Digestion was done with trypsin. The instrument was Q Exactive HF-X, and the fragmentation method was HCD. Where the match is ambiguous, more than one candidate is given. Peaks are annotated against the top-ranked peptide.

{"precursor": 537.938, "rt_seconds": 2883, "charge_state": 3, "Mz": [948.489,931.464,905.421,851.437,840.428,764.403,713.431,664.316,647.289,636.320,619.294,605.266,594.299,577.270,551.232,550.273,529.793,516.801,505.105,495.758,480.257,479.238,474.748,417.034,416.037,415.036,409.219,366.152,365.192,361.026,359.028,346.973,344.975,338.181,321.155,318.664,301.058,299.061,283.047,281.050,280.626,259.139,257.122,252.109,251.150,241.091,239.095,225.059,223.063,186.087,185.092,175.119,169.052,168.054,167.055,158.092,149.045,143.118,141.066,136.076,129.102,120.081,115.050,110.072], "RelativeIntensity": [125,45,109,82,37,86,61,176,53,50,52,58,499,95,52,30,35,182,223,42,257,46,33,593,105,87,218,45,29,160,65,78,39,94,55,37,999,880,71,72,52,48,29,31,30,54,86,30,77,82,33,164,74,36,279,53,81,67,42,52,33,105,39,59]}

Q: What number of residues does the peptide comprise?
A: Peptide length = 16 residues.

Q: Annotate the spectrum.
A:
175.119	y1 +R
338.181	y2 +Y
409.219	y3 +A
480.257	y4 +A
594.299	y5 +N
764.403	y7 +GL
851.437	y8 +S
948.489	y9 +P
474.748	y9²⁺
115.050	b2 +GG
186.087	b3 +A
551.232	b6 +NNH
664.316	b7 +L
905.421	b10 +PSG
321.155	y2-NH3
577.270	y5-NH3
931.464	y9-NH3
647.289	b7-NH3
158.092	a3
636.320	a7
257.122	internal NAA
365.192	internal NHL
366.152	internal NNH
479.238	internal NNHL
110.072	Imm-H
136.076	Imm-Y

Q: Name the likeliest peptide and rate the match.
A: GGANNHLPSGLNAAYR, probability 99%

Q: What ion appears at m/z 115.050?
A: m/z 115.050 is identified as b2, representing the first 2 residues (GG), charge 1+.

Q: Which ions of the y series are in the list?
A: y1, y2, y3, y4, y5, y7, y8 and y9.

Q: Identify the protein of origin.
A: tRNA delta(2)-isopentenylpyrophosphate transferase (A0A0F7SKG8), residues 1440 to 1455.

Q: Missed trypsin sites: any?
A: No missed sites.